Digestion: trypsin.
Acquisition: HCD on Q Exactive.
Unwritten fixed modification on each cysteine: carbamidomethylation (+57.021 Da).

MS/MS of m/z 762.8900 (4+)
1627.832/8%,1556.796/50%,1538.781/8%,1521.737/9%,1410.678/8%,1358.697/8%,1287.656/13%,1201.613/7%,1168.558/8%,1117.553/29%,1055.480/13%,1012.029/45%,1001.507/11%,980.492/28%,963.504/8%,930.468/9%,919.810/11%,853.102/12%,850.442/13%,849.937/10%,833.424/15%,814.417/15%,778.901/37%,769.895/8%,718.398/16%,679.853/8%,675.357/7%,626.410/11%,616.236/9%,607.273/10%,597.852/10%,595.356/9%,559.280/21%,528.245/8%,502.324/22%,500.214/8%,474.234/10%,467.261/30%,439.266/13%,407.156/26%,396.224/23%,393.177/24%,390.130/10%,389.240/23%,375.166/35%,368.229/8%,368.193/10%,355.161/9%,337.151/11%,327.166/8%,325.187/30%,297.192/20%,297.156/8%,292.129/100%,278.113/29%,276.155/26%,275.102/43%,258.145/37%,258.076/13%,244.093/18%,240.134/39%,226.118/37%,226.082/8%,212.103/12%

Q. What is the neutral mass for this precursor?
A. It comes to 3047.531 Da, via (m/z − 1.00728) × 4.

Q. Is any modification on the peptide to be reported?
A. No, there is none to report.

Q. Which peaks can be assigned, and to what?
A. {"y2": 276.155, "y3": 389.240, "y4": 502.324, "y6": 718.398, "y7": 833.424, "y8": 980.492, "y9": 1117.553, "y9²⁺": 559.280, "y11": 1287.656, "y12": 1358.697, "y12²⁺": 679.853, "y14": 1556.796, "y14²⁺": 778.901, "y15": 1627.832, "y15²⁺": 814.417, "y16²⁺": 849.937, "y19²⁺": 963.504, "y20²⁺": 1012.029, "y24³⁺": 853.102, "y26³⁺": 919.810, "b2": 292.129, "b3": 393.177, "y2-H2O": 258.145, "y14-H2O": 1538.781, "y14-H2O²⁺": 769.895, "b2-NH3": 275.102, "b3-H2O": 375.166, "b4-H2O": 474.234, "int(NE-H2O)": 226.082, "int(PGA)": 226.118, "int(AAP)": 240.134, "int(NE)": 244.093, "int(YN)": 278.113, "int(PGAV)": 325.187, "int(PTAG)": 327.166, "int(PGAVA)": 396.224, "int(YNE)": 407.156, "int(PGAVAA)": 467.261, "y16²⁺ isotope": 850.442}

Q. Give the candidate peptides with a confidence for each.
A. {"YQTVYNEKPGAVAAPTAGLHFDTDILEK": "very high"}

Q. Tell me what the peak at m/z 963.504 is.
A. What appears at m/z 963.504 is y19²⁺, namely the last 19 residues (GAVAAPTAGLHFDTDILEK), charge 2+.

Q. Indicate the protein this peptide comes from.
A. S-adenosylmethionine:tRNA ribosyltransferase-isomerase (queA, B6EK66), residues 165 to 192.

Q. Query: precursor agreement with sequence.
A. m/z (calc) = 762.8883; error = +2.3 ppm.

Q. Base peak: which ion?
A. mz=292.129; ion=b2; description=the first 2 residues (YQ), charge 1+